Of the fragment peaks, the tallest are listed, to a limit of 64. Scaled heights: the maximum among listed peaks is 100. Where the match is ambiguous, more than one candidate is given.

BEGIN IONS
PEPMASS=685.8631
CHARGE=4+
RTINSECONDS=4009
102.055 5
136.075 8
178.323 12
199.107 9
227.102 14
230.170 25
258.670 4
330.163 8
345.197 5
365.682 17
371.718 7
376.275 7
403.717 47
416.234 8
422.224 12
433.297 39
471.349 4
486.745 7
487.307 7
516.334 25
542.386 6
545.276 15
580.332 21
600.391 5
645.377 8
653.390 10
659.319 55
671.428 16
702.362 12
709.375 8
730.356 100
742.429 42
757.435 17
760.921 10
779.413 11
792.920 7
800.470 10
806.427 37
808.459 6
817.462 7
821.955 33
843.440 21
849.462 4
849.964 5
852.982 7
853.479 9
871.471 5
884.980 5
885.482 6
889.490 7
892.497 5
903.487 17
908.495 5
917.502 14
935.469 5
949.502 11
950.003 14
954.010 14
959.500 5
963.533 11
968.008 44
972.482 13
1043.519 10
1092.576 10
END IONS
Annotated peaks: 376.275 is y1; 433.297 is y2; 580.332 is y3; 709.375 is y4; 806.427 is y5; 403.717 is y5^2; 935.469 is y6; 792.920 is y9^2; 849.462 is y10^2; 884.980 is y11^2; 949.502 is y12^2; 345.197 is b1; 416.234 is b2; 545.276 is b3; 659.319 is b4; 730.356 is b5; 843.440 is b6; 972.482 is b7; 1043.519 is b8; 757.435 is b10^2; 821.955 is b11^2; 903.487 is b12^2; 968.008 is b13^2; 516.334 is y3-CH4SO; 645.377 is y4-CH4SO; 742.429 is y5-CH4SO; 371.718 is y5-CH4SO^2; 871.471 is y6-CH4SO; 760.921 is y9-CH4SO^2; 817.462 is y10-CH4SO^2; 852.982 is y11-CH4SO^2; 917.502 is y12-CH4SO^2; 959.500 is b13-NH3^2; 702.362 is a5; 199.107 is internal-EP-CO; 227.102 is internal-EP; 471.349 is internal-LK[+229.1629]; 487.307 is internal-K[+229.1629]E; 542.386 is internal-ALK[+229.1629]; 600.391 is internal-LK[+229.1629]E; 671.428 is internal-EALK[+229.1629]; 779.413 is internal-K[+229.1629]EYE; 102.055 is imm. E; 136.075 is imm. Y; 230.170 is cleaved tag; 849.964 is y10^2 13C; 853.479 is y11-CH4SO^2 13C; 885.482 is y11^2 13C; 950.003 is y12^2 13C
Suggested sequence: [+229.1629]-N[+0.9840]AENAIEALK[+229.1629]EYEPEM[+15.9949]GK[+229.1629]
Est. probability: 99%
Modifications: a TMT 6/10/11-plex tag on the N-terminus, deamidation on N1, a TMT 6/10/11-plex tag on K10, oxidation on M16 and a TMT 6/10/11-plex tag on K18
Formula: C111[13C]12H197N24[15N]3O40S
Mass error: -0.5 ppm
Measured neutral mass: 2739.423 Da
Stretches of unproven order: none

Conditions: The sample was obtained from Mus musculus. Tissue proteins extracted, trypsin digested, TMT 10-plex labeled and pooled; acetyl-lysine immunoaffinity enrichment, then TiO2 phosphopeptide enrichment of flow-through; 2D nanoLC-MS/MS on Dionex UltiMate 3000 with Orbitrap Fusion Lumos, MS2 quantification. Sample details: strain: C57BL/6J; material: quadriceps muscle; extract: TiO2 phosphopeptide enrichment (acetyl-lysine flow-through); sex: female; mixed groups: young, aged, aged + Corylin, pooled reference. Protease used: trypsin. What were the spectra measured on? Orbitrap Fusion Lumos.